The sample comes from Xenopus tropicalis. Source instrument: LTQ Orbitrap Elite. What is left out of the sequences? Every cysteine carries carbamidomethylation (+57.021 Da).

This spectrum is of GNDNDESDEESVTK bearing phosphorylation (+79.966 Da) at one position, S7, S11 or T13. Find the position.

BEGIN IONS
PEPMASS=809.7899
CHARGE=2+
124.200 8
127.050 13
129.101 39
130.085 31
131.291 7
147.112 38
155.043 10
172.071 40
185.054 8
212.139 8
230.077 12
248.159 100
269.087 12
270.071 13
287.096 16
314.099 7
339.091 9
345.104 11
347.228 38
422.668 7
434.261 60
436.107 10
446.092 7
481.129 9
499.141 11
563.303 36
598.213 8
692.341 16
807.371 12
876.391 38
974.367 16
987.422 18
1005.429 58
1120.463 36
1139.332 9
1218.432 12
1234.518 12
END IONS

The modified site is S7, giving GNDNDES[Phospho]DEESVTK. y4 at 434.261, y5 at 563.303 and y6 at 692.341 will fit S7 but will not fit S11. y2 at 248.159, y3 at 347.228 and y4 at 434.261: consistent with S7, not with T13.

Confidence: 99%
Ion assignments:
| m/z | ion |
|---|---|
| 248.16 | y2 |
| 434.26 | y4 |
| 1005.43 | y9-H3PO4 |
| 172.07 | b2 |
| 129.10 | y1-H2O |
| 347.23 | y3 |
| 876.39 | y8-H3PO4 |
| 147.11 | y1 |
| 1120.46 | y10-H3PO4 |
| 563.30 | y5 |
| 130.09 | y1-NH3 |
| 692.34 | y6 |
| 287.10 | b3 |
| 974.37 | y8 |
| 270.07 | b3-NH3 |
| 1218.43 | y10 |
| 269.09 | b3-H2O |
| 807.37 | y7 |
| 230.08 | internal ND |
| 345.10 | internal DND |
| 499.14 | b5-NH3 |
| 155.04 | b2-NH3 |